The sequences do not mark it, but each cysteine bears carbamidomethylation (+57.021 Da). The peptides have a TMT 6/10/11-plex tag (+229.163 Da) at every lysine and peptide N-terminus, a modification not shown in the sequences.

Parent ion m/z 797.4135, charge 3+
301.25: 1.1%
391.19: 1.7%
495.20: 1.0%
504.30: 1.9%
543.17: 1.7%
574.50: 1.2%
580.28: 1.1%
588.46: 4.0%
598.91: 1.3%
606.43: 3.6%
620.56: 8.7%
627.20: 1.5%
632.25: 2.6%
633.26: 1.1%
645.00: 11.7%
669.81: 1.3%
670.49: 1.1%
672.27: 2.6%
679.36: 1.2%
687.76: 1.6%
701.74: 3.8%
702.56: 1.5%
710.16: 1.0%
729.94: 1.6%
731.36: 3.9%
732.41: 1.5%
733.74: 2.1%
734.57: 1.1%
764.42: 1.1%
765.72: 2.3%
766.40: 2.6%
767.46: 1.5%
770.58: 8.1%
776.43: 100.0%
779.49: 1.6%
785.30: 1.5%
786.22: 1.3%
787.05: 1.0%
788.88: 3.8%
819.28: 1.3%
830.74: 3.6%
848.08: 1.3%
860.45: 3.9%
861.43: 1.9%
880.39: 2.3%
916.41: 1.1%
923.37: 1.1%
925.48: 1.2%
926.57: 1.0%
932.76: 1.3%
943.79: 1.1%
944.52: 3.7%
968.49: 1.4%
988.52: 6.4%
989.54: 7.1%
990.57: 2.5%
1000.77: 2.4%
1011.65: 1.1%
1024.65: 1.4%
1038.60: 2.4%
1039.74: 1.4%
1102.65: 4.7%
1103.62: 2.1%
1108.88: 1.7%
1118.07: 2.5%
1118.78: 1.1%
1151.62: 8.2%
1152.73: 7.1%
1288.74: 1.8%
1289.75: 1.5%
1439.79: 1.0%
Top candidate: LAEEM(+15.99)LGLHYQEVQISER
How sure: confident
Other possibilities: -
Modifications: oxidation on M5
Formula: C101[13C]4H169N26[15N]O34S
Calculated mass: 2389.2151 Da
Error: +1.5 ppm
Matched intensity: 28%
Bonds covered: 9 of 17
Protein: Alpha-actinin A (PAPYR_10900, A0ABQ8U4V7)
Species: Paratrimastix pyriformis
Measured neutral mass: 2389.219 Da
Residues the ladder does not order: L1-E4, M5-G7, Q14-I15, S16-R18
Peak labels:
645.00	y10(2+)
620.56	b9(2+)
1151.62	y9
989.54	b7
1152.73	y9 13C
988.52	y8
1102.65	b8
860.45	y7
731.36	y6
632.25	y5
672.27	b4
990.57	b7 13C
1000.77	b15(2+)
1103.62	b8 13C
861.43	y7 13C
732.41	y6 13C
633.26	y5 13C

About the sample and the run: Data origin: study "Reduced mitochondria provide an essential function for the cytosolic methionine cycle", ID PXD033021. Organism: Paratrimastix pyriformis. Experimental condition: material: cells; tmt channels: differential centrifugation subcellular fractions (LOPIT). Proteins were cut into peptides with trypsin. Data were collected with CID fragmentation on Orbitrap Fusion. Low-resolution MS/MS; allow 0.5 m/z on fragment masses.